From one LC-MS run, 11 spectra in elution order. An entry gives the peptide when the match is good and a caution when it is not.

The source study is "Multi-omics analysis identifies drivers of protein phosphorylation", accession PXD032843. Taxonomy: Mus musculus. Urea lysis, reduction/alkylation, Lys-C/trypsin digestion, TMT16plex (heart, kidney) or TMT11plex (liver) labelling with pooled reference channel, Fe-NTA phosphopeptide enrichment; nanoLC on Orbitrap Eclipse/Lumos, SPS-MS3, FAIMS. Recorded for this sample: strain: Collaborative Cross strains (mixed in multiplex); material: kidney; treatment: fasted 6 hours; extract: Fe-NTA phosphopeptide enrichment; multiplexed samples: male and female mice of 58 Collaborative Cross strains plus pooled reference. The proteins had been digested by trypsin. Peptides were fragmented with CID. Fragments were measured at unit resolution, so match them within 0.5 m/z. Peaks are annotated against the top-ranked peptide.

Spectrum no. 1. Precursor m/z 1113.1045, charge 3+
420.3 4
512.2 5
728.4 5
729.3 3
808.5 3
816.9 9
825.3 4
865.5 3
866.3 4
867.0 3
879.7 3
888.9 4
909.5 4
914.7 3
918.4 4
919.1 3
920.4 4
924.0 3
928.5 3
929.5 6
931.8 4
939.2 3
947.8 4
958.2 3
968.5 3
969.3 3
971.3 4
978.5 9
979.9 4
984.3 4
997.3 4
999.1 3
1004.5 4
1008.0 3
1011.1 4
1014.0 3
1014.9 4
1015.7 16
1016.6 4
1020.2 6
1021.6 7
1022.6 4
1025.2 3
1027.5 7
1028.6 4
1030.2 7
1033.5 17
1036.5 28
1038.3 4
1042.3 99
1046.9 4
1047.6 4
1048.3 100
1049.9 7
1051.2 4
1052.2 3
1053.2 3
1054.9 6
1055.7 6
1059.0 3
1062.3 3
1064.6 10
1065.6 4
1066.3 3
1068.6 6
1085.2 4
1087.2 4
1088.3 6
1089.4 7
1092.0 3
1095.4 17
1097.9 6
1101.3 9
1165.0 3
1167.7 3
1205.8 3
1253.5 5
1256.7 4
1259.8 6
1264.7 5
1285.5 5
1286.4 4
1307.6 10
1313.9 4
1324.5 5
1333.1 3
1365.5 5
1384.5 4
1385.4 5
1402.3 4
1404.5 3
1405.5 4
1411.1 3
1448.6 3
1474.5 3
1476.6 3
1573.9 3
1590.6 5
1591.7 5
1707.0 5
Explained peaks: 512.2 [y4], 728.4 [y6 +SE], 420.3 [b1 +[TMTpro]-D], 1590.6 [b11], 1285.5 [y12-H3PO4], 1256.7 [b20-H3PO4++], 1286.4 [y12-H3PO4 isotope], 1591.7 [b11 isotope]
Peptide call: [TMTpro]-DQSEQETS[Phospho]DADQHVTSNAS[Phospho]DSESSYR - 0.20 / [TMTpro]-DQS[Phospho]EQETSDADQHVTSNAS[Phospho]DSESSYR - 0.20 / [TMTpro]-DQSEQET[Phospho]SDADQHVTSNAS[Phospho]DSESSYR - 0.15 / [TMTpro]-DQSEQETS[Phospho]DADQHVTS[Phospho]NASDSESSYR - 0.05

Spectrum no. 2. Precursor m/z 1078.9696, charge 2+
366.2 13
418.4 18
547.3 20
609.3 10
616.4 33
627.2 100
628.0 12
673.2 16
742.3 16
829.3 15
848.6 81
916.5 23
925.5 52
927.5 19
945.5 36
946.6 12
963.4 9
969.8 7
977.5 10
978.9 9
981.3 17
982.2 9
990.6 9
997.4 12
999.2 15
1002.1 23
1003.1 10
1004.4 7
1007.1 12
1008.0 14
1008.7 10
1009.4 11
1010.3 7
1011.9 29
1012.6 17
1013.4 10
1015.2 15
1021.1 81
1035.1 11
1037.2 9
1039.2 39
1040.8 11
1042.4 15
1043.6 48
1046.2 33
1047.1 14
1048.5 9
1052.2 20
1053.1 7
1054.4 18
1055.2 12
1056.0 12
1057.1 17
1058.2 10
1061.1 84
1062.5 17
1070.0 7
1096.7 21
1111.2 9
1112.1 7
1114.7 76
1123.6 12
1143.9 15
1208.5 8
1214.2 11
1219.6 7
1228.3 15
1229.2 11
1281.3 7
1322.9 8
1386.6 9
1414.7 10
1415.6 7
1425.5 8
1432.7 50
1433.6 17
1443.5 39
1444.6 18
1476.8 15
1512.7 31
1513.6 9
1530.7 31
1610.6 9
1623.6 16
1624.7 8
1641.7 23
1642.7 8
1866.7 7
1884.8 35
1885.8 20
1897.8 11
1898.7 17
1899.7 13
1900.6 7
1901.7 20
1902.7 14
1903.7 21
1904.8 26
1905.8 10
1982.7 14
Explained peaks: 627.2 [y5], 742.3 [y6 +D], 829.3 [y7 +S], 916.5 [y8 +S], 1114.7 [y10 +PT], 1228.3 [y11 +N], 1386.6 [y13 +GT], 1443.5 [y14 +G], 1610.6 [y15 +S[Phospho]], 418.4 [b1 +[TMTpro]-L], 547.3 [b2 +E], 1043.6 [b7], 1530.7 [b12], 1982.7 [b16], 609.3 [y5-H2O], 1512.7 [y15-H3PO4], 1641.7 [y16-H3PO4], 616.4 [b3-H3PO4], 673.2 [b4-H3PO4], 945.5 [b7-H3PO4], 1042.4 [b8-H3PO4], 1123.6 [b8-NH3], 1432.7 [b12-H3PO4], 1884.8 [b16-H3PO4], 1070.0 [parent-H2O++], 628.0 [y5 isotope], 946.6 [b7-H3PO4 isotope], 1229.2 [y11 isotope], 1433.6 [b12-H3PO4 isotope], 1444.6 [y14 isotope], 1513.6 [y15-H3PO4 isotope], 1642.7 [y16-H3PO4 isotope], 1885.8 [b16-H3PO4 isotope]
Peptide call: [TMTpro]-LES[Phospho]GGTNPTSSDSYSDR - 0.90 / [TMTpro]-LESGGT[Phospho]NPTSSDSYSDR - 0.10
Protein: Protein phosphatase 1 regulatory subunit 12B (Ppp1r12b, Q8BG95)

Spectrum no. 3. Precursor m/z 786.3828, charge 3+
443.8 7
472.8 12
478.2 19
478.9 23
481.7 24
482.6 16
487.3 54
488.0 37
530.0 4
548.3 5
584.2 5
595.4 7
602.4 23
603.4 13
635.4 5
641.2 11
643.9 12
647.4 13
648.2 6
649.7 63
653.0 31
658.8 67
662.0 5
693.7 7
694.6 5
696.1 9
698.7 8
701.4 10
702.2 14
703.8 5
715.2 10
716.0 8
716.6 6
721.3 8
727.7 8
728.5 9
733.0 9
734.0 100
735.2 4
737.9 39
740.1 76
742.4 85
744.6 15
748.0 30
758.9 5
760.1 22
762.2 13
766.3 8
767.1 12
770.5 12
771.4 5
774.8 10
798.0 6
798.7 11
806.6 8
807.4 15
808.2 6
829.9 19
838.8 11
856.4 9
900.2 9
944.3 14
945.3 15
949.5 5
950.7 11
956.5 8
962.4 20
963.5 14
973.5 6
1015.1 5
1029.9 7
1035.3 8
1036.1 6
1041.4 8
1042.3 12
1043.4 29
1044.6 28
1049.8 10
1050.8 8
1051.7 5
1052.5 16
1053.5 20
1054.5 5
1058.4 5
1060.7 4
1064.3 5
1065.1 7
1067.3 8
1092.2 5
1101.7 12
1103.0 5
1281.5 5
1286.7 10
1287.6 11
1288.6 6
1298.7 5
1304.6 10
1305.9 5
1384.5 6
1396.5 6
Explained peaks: 602.4 [y5], 1053.5 [y8 +S[Phospho]QR], 1281.5 [y10 +LD], 641.2 [y10++], 647.4 [b3 +[TMTpro]-RGE], 962.4 [b6 +SLD], 481.7 [b6++], 595.4 [b8++ +NL], 1304.6 [b9 +D], 653.0 [b9++], 1092.2 [b16++], 584.2 [y5-H2O], 478.2 [y8-H3PO4++], 649.7 [y11-H3PO4++], 1286.7 [b9-H2O], 643.9 [b9-H2O++], 648.2 [b3 isotope], 963.5 [b6 isotope], 1054.5 [y8 isotope]
Peptide call: [TMTpro]-RGESLDNLDS[Phospho]QRPGSWR - 0.85 / [TMTpro]-RGES[Phospho]LDNLDSQRPGSWR - 0.10 / [TMTpro]-RGESLDNLDSQRPGS[Phospho]WR - 0.05
Protein: LIM domain only 7 (Lmo7, A0AAQ4VMW3)

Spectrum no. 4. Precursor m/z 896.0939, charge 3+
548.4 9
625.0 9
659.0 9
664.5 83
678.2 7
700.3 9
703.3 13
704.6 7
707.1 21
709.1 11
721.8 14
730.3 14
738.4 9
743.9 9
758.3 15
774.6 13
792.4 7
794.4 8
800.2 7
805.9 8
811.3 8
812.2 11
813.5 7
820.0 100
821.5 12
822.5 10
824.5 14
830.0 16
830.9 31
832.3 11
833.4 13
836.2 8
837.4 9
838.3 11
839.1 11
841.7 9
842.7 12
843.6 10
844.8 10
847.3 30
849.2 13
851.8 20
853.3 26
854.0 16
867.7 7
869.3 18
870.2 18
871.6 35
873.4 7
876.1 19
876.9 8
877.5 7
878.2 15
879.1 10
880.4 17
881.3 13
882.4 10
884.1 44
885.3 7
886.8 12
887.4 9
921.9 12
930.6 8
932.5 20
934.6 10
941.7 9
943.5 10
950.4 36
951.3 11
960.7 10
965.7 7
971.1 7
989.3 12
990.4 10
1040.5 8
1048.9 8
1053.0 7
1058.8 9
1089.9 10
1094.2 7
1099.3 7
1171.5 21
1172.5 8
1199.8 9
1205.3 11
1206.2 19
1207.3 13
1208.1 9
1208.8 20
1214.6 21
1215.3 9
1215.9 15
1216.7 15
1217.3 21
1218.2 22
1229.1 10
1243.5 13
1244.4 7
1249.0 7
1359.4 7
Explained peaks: 703.3 [y7], 832.3 [y8 +E], 1171.5 [y11 +PEL], 664.5 [y12++ +R], 721.8 [y13++ +D], 820.0 [y15++ +PV], 794.4 [b4], 1359.4 [b9], 871.6 [b12++ +RPE], 1206.2 [b19++], 1099.3 [y20-H3PO4++], 950.4 [b6-H3PO4], 943.5 [b14-H3PO4++], 758.3 [b10++ or b11-H3PO4++], 951.3 [b6-H3PO4 isotope], 1172.5 [y11 isotope]
Peptide call: [TMTpro]-SWESSS[Phospho]PVDRPELEAASPTTR - 0.90
Protein: Zinc finger C3HC-type protein 1 (Zc3hc1, Q80YV2)

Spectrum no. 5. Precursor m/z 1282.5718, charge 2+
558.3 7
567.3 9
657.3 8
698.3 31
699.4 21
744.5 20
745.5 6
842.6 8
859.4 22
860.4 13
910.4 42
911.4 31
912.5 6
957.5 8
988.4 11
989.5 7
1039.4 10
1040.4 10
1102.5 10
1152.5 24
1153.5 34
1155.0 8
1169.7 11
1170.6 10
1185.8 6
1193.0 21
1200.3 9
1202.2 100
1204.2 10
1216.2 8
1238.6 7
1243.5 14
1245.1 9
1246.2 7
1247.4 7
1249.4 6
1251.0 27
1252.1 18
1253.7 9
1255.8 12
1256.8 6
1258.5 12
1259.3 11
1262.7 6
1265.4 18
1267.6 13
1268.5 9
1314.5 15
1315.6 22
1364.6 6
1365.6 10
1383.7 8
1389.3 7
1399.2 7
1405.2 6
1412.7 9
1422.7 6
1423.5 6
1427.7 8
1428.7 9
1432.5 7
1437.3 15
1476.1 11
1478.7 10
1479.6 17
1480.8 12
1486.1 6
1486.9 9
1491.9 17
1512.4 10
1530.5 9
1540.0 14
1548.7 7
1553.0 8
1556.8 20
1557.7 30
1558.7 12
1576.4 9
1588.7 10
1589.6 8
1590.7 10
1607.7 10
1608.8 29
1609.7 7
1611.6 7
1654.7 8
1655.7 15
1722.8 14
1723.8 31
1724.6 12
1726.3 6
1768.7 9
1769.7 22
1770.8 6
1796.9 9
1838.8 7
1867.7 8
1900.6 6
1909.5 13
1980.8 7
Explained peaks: 698.3 [y6], 910.4 [y8 +PD], 1039.4 [y9 +E], 1152.5 [y10 +L], 1267.6 [y11 +D], 1364.6 [y12 +P], 1478.7 [y14 +GG], 1607.7 [y15 +E], 1722.8 [y16 +D], 842.6 [b5], 957.5 [b6 +D], 1200.3 [b9 +EGG], 1412.7 [b11 +PD], 1654.7 [b13 +LE], 1590.7 [y15-NH3], 567.3 [b2-H2O], 558.3 [b3-H3PO4], 744.5 [b5-H3PO4], 859.4 [b6-H3PO4], 988.4 [b7-H3PO4], 1102.5 [b9-H3PO4], 1314.5 [b11-H3PO4], 1427.7 [b12-H3PO4], 1556.8 [b13-H3PO4], 1768.7 [b15-H3PO4], 1723.8 [a14], 1838.8 [a15], 745.5 [b5-H3PO4 isotope], 860.4 [b6-H3PO4 isotope], 911.4 [y8 isotope], 989.5 [b7-H3PO4 isotope], 1268.5 [y11 isotope], 1428.7 [b12-H3PO4 isotope]
Peptide call: [TMTpro]-S[Phospho]LAADDEGGPDLEPDYSTATR - 0.99
Protein: Splicing regulator ARVCF (Arvcf, P98203)

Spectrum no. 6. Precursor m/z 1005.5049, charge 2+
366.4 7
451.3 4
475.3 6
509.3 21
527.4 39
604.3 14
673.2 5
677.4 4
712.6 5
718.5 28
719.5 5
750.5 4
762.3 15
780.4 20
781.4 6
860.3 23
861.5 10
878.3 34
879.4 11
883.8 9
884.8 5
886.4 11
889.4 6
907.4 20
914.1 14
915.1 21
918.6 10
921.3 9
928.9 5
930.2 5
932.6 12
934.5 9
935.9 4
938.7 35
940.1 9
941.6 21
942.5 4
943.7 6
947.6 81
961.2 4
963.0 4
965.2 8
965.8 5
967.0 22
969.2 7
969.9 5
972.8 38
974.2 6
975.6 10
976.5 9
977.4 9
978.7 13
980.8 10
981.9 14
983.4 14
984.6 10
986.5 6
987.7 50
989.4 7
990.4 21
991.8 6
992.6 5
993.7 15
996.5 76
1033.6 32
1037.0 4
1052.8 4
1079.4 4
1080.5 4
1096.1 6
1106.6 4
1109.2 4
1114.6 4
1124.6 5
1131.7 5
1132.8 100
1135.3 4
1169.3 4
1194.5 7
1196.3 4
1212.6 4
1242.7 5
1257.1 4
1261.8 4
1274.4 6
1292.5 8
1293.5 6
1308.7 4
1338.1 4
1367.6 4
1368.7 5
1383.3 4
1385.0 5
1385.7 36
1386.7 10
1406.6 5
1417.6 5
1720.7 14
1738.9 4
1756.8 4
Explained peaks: 527.4 [y5], 878.3 [y8 +PSS[Phospho]], 977.4 [y9 +V], 1124.6 [y10 +F], 1292.5 [y12 +PA], 1406.6 [y13 +N], 475.3 [b2 +[TMTpro]-GI], 604.3 [b3 +E], 718.5 [b4 +N], 886.4 [b6 +PA], 1033.6 [b7 +F], 1132.8 [b8 +V], 1738.9 [b14], 509.3 [y5-H2O], 677.4 [y6-NH3], 780.4 [y8-H3PO4], 860.3 [y8-H2O], 1106.6 [y10-H2O], 1194.5 [y12-H3PO4], 1308.7 [y13-H3PO4], 1114.6 [b8-H2O], 1212.6 [b9-NH3], 1385.7 [b11-H3PO4], 1720.7 [b14-H2O], 996.5 [parent-H2O++], 861.5 [y8-H2O isotope], 1293.5 [y12 isotope], 1386.7 [b11-H3PO4 isotope]
Peptide call: [TMTpro]-GIENPAFVPSS[Phospho]PGTPR - 0.90 / [TMTpro]-GIENPAFVPS[Phospho]SPGTPR - 0.05
Protein: Solute carrier organic anion transporter family member 4C1 (Slco4c1, Q8BGD4)

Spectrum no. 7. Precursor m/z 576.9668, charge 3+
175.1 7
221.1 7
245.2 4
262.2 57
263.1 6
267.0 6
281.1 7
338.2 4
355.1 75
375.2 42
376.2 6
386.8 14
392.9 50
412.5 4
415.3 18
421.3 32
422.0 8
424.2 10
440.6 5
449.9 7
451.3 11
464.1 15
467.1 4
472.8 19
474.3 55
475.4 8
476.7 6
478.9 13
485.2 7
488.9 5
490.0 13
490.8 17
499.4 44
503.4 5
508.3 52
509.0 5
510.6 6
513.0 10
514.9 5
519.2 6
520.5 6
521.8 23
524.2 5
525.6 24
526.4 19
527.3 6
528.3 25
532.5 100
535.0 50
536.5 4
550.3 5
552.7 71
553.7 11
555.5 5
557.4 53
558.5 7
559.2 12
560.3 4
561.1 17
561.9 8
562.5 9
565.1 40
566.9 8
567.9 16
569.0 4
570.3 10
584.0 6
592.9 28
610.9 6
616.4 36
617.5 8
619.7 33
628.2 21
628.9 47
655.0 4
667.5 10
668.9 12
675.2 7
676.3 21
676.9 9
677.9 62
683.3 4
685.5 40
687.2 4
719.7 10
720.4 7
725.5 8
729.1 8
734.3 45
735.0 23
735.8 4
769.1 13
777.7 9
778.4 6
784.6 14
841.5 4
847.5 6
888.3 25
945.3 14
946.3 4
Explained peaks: 175.1 [y1 +R], 262.2 [y2 +S], 375.2 [y3 +L], 474.3 [y4 +V], 616.4 [y6 +AA], 392.9 [y8++ +PA], 841.5 [y9 +G], 421.3 [y9++], 478.9 [y10++ +D], 888.3 [b5], 945.3 [b6 +G], 521.8 [b7++ +P], 557.4 [b8++ +A], 592.9 [b9++ +A], 677.9 [b11++ +AV], 734.3 [b12++ +L], 528.3 [y5-NH3], 847.5 [b6-H3PO4], 472.8 [b7-H3PO4++], 513.0 [b7-H2O++], 508.3 [b8-H3PO4++], 668.9 [b11-H2O++], 685.5 [b12-H3PO4++], 729.1 [b13-H3PO4++], 769.1 [b13-H2O++], 376.2 [y3 isotope], 617.5 [y6 isotope], 946.3 [b6 isotope]
Peptide call: [TMTpro]-TS[Phospho]SLDGPAAAVLSR - 0.40 / [TMTpro]-TSS[Phospho]LDGPAAAVLSR - 0.35 / [TMTpro]-T[Phospho]SSLDGPAAAVLSR - 0.25
Protein: Rho GTPase-activating protein 22 (Arhgap22, Q8BL80)

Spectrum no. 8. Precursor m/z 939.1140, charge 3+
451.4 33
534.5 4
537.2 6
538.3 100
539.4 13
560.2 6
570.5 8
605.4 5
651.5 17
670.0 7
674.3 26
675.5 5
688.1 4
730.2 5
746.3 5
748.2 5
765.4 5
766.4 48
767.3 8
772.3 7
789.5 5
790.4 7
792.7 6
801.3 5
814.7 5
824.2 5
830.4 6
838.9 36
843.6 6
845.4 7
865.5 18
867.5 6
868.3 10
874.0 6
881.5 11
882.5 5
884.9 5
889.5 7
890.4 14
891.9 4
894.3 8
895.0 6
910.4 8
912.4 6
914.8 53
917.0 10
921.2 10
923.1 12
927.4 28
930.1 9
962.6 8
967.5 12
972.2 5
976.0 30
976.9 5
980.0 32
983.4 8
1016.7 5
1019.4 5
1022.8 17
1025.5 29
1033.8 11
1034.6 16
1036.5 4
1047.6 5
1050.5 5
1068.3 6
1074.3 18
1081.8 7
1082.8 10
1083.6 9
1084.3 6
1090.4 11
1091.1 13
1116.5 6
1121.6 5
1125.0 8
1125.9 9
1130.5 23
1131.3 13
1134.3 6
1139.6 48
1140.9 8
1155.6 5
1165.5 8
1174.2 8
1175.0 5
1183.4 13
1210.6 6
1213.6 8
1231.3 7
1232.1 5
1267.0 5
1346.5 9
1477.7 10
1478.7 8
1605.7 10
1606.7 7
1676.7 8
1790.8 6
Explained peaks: 451.4 [y1 +K[TMTpro]], 538.3 [y2 +S], 651.5 [y3 +I], 766.4 [y4 +D], 865.5 [y5 +V], 1025.5 [y6 +C[Carbamidomethyl]], 1139.6 [y7 +N], 570.5 [y7++], 1210.6 [y8 +A], 670.0 [y9++ +Q], 843.6 [y12++ +TDM], 917.0 [y13++ +F], 1022.8 [y15++ +PN], 772.3 [b4], 983.4 [b6 +PN], 1130.5 [b7 +F], 1346.5 [b9 +TD], 1477.7 [b10 +M], 1605.7 [b11 +Q], 1676.7 [b12 +A], 838.9 [b12++], 1790.8 [b13 +N], 976.0 [b14++ +C[Carbamidomethyl]], 1082.8 [b16++ +VD], 1183.4 [b18++ +IS], 1121.6 [y7-H2O], 1213.6 [b8-H2O], 927.4 [b14-H3PO4++], 1033.8 [b16-H3PO4++], 1090.4 [b17-H3PO4++], 539.4 [y2 isotope], 767.3 [y4 isotope], 1131.3 [b7 isotope], 1478.7 [b10 isotope], 1606.7 [b11 isotope]
Peptide call: [TMTpro]-TQS[Phospho]APNFTDMQANC[Carbamidomethyl]VDISK[TMTpro] - 0.90 / [TMTpro]-T[Phospho]QSAPNFTDMQANC[Carbamidomethyl]VDISK[TMTpro] - 0.05
Protein: Oxysterol-binding protein-related protein 6 (Osbpl6, Q8BXR9)

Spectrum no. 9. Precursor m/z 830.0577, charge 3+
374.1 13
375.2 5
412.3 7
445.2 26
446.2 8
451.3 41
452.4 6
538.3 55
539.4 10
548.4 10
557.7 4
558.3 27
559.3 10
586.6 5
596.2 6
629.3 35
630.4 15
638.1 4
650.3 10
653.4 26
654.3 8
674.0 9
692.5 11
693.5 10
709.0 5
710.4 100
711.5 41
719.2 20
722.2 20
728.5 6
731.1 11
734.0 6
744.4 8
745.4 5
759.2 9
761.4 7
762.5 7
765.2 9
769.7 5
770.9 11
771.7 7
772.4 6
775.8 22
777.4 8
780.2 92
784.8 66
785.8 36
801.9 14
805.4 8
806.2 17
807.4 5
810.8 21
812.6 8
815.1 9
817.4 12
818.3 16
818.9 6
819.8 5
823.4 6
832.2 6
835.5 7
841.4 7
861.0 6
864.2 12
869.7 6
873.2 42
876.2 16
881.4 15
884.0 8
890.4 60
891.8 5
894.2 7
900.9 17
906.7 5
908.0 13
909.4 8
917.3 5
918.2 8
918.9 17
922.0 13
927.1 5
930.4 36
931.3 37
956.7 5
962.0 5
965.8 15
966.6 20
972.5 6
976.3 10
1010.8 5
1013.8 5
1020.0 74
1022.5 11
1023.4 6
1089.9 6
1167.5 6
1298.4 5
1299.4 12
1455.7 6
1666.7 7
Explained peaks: 451.3 [y1 +K[TMTpro]], 538.3 [y2 +S], 653.4 [y3 +D], 710.4 [y4 +G], 412.3 [y5++ +L], 674.0 [y9++], 780.2 [y11++ +PD], 873.2 [y13++ +GE], 965.8 [y15++ +AD], 1022.5 [y16++ +L], 374.1 [b3 +[Acetyl]-MEA], 445.2 [b4 +A], 558.3 [b5 +L], 629.3 [b6 +A], 744.4 [b7 +D], 1298.4 [b12], 890.4 [b16++], 976.3 [b18++ +GD], 770.9 [y11-H2O++], 784.8 [b15-H3PO4++], 869.7 [b17-H3PO4++], 909.4 [b17-H2O++], 927.1 [b18-H3PO4++], 930.4 [b9 or y14++], 375.2 [b3 isotope], 446.2 [b4 isotope], 452.4 [y1 isotope], 539.4 [y2 isotope], 559.3 [b5 isotope], 630.4 [b6 isotope], 654.3 [y3 isotope], 711.5 [y4 isotope]
Peptide call: [Acetyl]-MEAALADGEPDRS[Phospho]SLLGDSK[TMTpro] - 0.55 / [Acetyl]-MEAALADGEPDRSS[Phospho]LLGDSK[TMTpro] - 0.45
Protein: Oxysterol-binding protein-related protein 8 (Osbpl8, B9EJ86)

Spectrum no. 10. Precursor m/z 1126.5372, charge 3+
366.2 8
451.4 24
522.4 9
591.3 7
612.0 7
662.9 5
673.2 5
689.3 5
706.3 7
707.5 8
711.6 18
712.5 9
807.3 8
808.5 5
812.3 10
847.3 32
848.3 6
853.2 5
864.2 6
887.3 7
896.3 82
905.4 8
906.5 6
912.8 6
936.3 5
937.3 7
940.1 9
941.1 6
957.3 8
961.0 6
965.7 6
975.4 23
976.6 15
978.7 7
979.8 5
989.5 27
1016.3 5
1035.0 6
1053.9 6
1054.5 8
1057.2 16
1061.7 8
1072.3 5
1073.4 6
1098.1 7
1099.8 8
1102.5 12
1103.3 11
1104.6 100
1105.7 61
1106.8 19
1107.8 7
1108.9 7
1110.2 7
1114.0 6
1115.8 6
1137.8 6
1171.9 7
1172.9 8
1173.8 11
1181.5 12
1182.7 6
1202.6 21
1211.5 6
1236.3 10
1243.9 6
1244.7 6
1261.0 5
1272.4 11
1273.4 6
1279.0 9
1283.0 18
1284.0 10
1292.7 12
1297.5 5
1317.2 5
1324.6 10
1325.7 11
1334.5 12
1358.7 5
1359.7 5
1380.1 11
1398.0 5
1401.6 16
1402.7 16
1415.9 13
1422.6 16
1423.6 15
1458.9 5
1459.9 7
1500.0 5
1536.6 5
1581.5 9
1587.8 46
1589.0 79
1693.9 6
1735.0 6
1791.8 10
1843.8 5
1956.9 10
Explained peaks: 451.4 [y1 +K[TMTpro]], 522.4 [y2 +A], 689.3 [y3 +S[Phospho]], 905.4 [y5 +TD], 1181.5 [y7 +M[Oxidation]E], 1422.6 [y9 +LQ], 1693.9 [y12 +SAI], 847.3 [y12++], 896.3 [y13++ +P], 989.5 [y15++ +GE], 1137.8 [y18++ +PAE], 711.6 [b4], 812.3 [b5 +T], 975.4 [b6 +Y], 1104.6 [b7 +E], 1401.6 [b10 +PAE], 1458.9 [b11 +G], 1587.8 [b12 +E], 978.7 [b16++], 1035.0 [b17++ +L], 1172.9 [b19++ +QM[Oxidation]], 706.3 [y4-H3PO4], 807.3 [y5-H3PO4], 936.3 [y6-H3PO4], 1211.5 [y8-H3PO4], 1292.7 [y8-NH3], 1324.6 [y9-H3PO4], 662.9 [y9-H3PO4++], 940.1 [y15-H3PO4++], 1459.9 [y24-H3PO4++], 1380.1 [b23-H3PO4++], 1334.5 [y21++ or y22-H3PO4++], 712.5 [b4 isotope], 808.5 [y5-H3PO4 isotope], 976.6 [b6 isotope], 1105.7 [b7 isotope], 1402.7 [b10 isotope], 1423.6 [y9 isotope]
Peptide call: [TMTpro]-GSYVTYEPAEGEPSAILQM[Oxidation]ETDS[Phospho]AK[TMTpro] - 0.90 / [TMTpro]-GSYVTYEPAEGEPSAILQM[Oxidation]ET[Phospho]DSAK[TMTpro] - 0.05
Protein: Small cell adhesion glycoprotein (Smagp, Q99KC7)

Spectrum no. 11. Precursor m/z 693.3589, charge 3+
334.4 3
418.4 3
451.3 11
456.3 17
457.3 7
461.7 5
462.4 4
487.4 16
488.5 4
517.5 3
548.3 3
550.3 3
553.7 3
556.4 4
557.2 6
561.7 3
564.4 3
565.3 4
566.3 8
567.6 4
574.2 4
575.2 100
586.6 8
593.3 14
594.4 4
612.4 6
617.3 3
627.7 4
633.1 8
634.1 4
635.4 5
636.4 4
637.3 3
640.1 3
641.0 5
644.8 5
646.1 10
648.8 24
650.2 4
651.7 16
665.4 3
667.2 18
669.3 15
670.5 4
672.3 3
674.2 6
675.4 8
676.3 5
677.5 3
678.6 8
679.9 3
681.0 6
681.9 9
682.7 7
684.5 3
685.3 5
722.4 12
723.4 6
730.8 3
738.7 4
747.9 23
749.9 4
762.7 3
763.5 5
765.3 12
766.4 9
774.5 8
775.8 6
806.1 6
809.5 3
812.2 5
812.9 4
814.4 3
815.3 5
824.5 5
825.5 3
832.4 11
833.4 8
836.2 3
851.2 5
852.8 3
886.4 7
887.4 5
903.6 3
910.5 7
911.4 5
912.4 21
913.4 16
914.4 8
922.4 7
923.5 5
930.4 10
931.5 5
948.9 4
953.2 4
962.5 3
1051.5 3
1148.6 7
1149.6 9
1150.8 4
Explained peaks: 456.3 [y4], 593.3 [y5 +H], 722.4 [y6 +E], 922.4 [y8 +SI], 1051.5 [y9 +E], 1148.6 [y10 +P], 648.8 [y11++ +F], 747.9 [y13++ +PT], 930.4 [b5], 487.4 [b2-H3PO4], 765.3 [b4-H2O], 832.4 [b5-H3PO4], 912.4 [b5-H2O], 903.6 [b14-H3PO4++], 575.2 [y10++ or y5-H2O], 457.3 [y4 isotope], 488.5 [b2-H3PO4 isotope], 594.4 [y5 isotope], 723.4 [y6 isotope], 923.5 [y8 isotope], 931.5 [b5 isotope]
Peptide call: [TMTpro]-LS[Phospho]PTFPESIEHPLAR - 0.98
Protein: RNA-binding E3 ubiquitin-protein ligase MEX3C (Mex3c, Q05A36)